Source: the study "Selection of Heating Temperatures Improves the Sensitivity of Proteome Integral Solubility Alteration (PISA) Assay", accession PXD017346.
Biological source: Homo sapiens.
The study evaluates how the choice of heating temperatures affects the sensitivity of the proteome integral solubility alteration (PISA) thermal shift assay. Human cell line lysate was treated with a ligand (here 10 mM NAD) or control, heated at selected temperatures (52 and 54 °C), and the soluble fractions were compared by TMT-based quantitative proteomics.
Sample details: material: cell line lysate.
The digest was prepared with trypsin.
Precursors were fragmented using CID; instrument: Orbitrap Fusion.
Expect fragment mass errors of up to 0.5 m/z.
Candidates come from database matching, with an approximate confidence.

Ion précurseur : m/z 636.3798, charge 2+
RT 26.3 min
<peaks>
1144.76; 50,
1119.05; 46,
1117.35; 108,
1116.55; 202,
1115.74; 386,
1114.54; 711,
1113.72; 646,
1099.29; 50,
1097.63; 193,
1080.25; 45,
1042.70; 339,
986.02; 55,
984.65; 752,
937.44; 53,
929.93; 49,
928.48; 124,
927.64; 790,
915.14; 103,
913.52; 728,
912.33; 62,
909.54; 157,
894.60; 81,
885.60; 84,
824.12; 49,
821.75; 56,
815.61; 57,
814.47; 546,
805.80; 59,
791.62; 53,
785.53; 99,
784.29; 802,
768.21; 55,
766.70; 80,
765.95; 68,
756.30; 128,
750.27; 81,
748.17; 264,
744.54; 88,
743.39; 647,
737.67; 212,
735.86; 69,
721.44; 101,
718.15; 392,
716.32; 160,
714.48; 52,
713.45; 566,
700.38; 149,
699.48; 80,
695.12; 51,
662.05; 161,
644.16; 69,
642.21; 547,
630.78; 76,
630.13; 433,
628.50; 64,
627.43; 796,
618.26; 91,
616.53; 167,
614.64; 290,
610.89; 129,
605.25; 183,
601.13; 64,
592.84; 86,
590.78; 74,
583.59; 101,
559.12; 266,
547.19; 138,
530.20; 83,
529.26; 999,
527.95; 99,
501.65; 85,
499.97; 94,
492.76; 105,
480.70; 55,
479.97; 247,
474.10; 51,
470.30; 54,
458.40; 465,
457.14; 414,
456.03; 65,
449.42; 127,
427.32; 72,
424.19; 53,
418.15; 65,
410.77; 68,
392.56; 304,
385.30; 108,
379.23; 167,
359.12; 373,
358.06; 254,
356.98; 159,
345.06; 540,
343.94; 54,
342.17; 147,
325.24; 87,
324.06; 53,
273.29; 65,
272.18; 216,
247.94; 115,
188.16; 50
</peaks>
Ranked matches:
1) (+229.16)-DLALAAEALR	99%
Chemical formula: C53[13C]4H99N14[15N]O17
Calculated monoisotopic mass: 1270.7448 Da
Mass error: +0.2 ppm
Backbone bonds with an ion: 9 of 9
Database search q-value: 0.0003
Observed mass: 1270.745 Da
Residues the ladder does not order: none
Fragment ions:
359.12  y3
559.12  y5
630.13  y6
743.39  y7
814.47  y8
927.64  y9
345.06  b1
458.40  b2
529.26  b3
642.21  b4
713.45  b5
784.29  b6
913.52  b7
984.65  b8
1097.63  b9
342.17  y3-NH3
470.30  y4-H2O
909.54  y9-H2O
627.43  p-H2O²⁺
530.20  b3 isotope
714.48  b5 isotope
744.54  y7 isotope
815.61  y8 isotope
928.48  y9 isotope